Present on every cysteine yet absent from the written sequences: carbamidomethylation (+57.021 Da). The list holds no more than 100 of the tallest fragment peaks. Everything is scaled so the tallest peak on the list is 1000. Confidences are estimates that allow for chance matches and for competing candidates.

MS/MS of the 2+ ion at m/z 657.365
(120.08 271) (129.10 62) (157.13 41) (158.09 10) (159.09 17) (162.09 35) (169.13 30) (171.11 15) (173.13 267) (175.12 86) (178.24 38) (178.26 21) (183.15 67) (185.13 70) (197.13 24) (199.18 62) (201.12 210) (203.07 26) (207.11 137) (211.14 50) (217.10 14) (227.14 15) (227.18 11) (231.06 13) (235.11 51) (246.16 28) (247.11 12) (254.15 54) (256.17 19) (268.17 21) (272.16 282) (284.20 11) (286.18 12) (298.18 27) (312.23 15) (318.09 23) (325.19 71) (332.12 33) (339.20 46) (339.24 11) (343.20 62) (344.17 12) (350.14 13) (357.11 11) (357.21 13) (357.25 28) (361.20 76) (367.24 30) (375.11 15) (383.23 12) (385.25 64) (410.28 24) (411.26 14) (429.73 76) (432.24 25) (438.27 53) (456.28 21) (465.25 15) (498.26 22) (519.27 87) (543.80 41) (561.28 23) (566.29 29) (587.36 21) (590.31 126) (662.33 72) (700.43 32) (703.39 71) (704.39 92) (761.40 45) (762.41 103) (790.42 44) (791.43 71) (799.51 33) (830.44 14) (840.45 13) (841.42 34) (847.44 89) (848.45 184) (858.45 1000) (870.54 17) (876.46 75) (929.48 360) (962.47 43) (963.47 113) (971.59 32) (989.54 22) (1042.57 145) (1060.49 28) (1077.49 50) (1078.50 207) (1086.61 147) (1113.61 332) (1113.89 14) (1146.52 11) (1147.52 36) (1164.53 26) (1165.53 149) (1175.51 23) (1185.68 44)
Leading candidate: TVALAPVTAEWR 99%
Modified residues: none; Molecular formula: C60H96N16O17; Monoisotopic mass: 1312.7139 Da; Intensity explained: 51%; Bonds covered: 9 of 11; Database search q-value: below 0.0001; Observed mass: 1312.715 Da; Order not shown by the fragments: T1-V2, A9-E10
Peak assignments: 157.13 AL-CO internal, 158.09 y1-NH3, 159.09 immonium W, 169.13 PV-CO internal, 171.11 VA internal, 173.13 a2, 175.12 y1, 185.13 AL internal, 197.13 PV internal, 201.12 b2, 254.15 b3-H2O, 256.17 ALA internal, 268.17 APV internal, 272.16 b3, 284.20 VAL internal, 298.18 PVT internal, 344.17 y2-NH3, 361.20 y2, 367.24 b4-H2O, 385.25 b4, 429.73 y7^2, 438.27 b5-H2O, 456.28 b5, 465.25 y8^2, 498.26 PVTAE internal, 561.28 y4, 662.33 y5, 761.40 y6, 841.42 y7-NH3, 858.45 y7, 929.48 y8, 1042.57 y9, 1113.61 y10
Likely also present: KVDTAVLGEILR (2+, m/z 657.39): 343.20 b3, 587.36 y5, 700.43 y6, 799.51 y7, 870.54 y8, 971.59 y9, 1185.68 y11

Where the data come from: Organism of origin: Moorella thermoacetica ATCC 39073. The sample: strain: ATCC 39073. Enzymatic digestion was performed using trypsin. Instrument: Orbitrap Fusion Lumos, HCD.